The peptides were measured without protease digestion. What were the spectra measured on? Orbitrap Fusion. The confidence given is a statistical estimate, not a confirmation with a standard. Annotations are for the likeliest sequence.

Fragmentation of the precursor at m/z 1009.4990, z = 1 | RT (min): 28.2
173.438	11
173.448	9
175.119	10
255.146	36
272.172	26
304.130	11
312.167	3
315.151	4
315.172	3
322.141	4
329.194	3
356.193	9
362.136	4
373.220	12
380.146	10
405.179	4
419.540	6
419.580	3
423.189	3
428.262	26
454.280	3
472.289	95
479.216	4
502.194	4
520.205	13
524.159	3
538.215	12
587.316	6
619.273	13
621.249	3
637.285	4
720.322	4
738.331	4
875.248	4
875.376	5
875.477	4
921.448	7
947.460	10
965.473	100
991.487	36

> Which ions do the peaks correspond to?
y1 175.119; y2 272.172; y3 373.220; y4 472.289; y5 587.316; b3 322.141; b4 423.189; b5 538.215; b6 637.285; b7 738.331; y4-H2O 454.280; b4-H2O 405.179; b5-H2O 520.205; b6-H2O 619.273; b7-H2O 720.322; parent-H2O 991.487; int(YTD-H2O) 362.136; int(YTD) 380.146; int(YTDV) 479.216

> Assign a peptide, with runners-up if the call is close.
1. GTYTDVTPR (prob. 0.99)